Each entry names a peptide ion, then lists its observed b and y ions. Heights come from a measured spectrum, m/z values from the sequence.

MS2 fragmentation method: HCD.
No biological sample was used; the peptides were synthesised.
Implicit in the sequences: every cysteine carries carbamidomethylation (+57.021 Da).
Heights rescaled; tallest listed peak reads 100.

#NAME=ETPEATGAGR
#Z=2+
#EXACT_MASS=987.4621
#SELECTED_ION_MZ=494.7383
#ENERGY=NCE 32
(175.119 4)(y1+)  (231.098 5)(b2+)  (360.199 1)(y4+)  (379.693 100)(y8++)  (430.217 2)(y9++)  (461.247 2)(y5+)
(532.284 4)(y6+)  (661.326 33)(y7+)  (758.379 55)(y8+)

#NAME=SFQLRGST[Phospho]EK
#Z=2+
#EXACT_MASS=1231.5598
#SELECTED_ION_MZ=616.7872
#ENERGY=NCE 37
(147.113 100)(y1+)  (235.108 54)(b2+)  (276.155 17)(y2+)  (363.166 25)(b3+)  (476.250 6)(b4+)  (632.352 37)(b5+)
(689.373 49)(b6+)  (776.405 20)(b7+)

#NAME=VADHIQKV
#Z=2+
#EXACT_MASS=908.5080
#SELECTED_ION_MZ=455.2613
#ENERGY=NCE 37
(118.086 21)(y1+)  (171.113 36)(b2+)  (246.181 53)(y2+)  (286.140 7)(b3+)  (312.695 21)(y5++)  (370.208 7)(y6++)
(374.240 16)(y3+)  (396.722 7)(b7++)  (405.727 20)(y7++)  (423.199 100)(b4+)  (487.324 20)(y4+)  (536.283 55)(b5+)
(624.383 14)(y5+)  (664.341 17)(b6+)  (739.410 10)(y6+)  (792.436 7)(b7+)  (810.447 27)(y7+)

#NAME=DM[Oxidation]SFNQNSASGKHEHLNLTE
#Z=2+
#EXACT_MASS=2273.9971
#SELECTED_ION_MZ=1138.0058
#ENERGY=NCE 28
(148.060 8)(y1+)  (263.070 23)(b2+)  (350.102 23)(b3+)  (589.319 8)(y5+)  (726.378 46)(y6+)  (739.272 15)(b6+)
(832.903 15)(y15++)  (843.850 23)(b15++)  (853.315 15)(b7+)  (855.421 23)(y7+)  (889.924 31)(y16++)  (900.392 54)(b16++)
(957.413 85)(b17++)  (963.459 31)(y17++)  (992.480 54)(y8+)  (1006.975 38)(y18++)  (1013.955 100)(b18++)  (1064.479 77)(b19++)
(1080.492 69)(y19++)  (1177.596 23)(y10+)  (1264.628 23)(y11+)  (1335.665 8)(y12+)  (1422.697 15)(y13+)

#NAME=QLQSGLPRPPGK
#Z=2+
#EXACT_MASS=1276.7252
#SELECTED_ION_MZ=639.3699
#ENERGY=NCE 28
(147.113 3)(y1+)  (242.150 18)(b2+)  (301.187 2)(y3+)  (370.208 11)(b3+)  (398.240 12)(y4+)  (454.769 2)(y9++)
(457.241 3)(b4+)  (514.262 3)(b5+)  (518.799 14)(y10++)  (554.341 4)(y5+)  (566.317 7)(b11++)  (575.341 6)(y11++)
(627.346 7)(b6+)  (651.394 100)(y6+)  (764.478 8)(y7+)  (821.499 26)(y8+)  (880.500 6)(b8+)  (908.531 48)(y9+)
(1036.590 38)(y10+)  (1149.674 2)(y11+)

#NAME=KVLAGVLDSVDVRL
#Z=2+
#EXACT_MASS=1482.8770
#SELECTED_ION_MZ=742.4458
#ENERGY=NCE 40
(228.171 7)(b2+)  (288.203 7)(y2+)  (341.255 6)(b3+)  (387.271 100)(y3+)  (412.292 4)(b4+)  (469.313 2)(b5+)
(502.298 4)(y4+)  (568.382 3)(b6+)  (601.367 1)(y5+)  (688.399 29)(y6+)  (803.426 12)(y7+)  (916.510 13)(y8+)
(1015.578 3)(y9+)  (1072.600 15)(y10+)  (1143.637 21)(y11+)  (1256.721 14)(y12+)  (1355.789 3)(y13+)

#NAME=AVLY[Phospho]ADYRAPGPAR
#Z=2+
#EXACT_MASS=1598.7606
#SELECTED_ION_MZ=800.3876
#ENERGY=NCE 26
(171.113 5)(b2+)  (175.119 18)(y1+)  (400.230 4)(y4+)  (444.246 100)(y8++)  (497.283 71)(y5+)  (501.759 22)(y9++)
(527.227 10)(b4+)  (537.278 30)(y10++)  (568.320 35)(y6+)  (658.793 20)(y11++)  (713.291 29)(b6+)  (715.335 32)(y12++)
(724.421 11)(y7+)  (764.869 4)(y13++)  (876.354 5)(b7+)  (887.485 45)(y8+)  (1002.512 5)(y9+)  (1032.455 29)(b8+)
(1103.492 55)(b9+)  (1257.566 9)(b11+)  (1316.578 4)(y11+)  (1425.656 13)(b13+)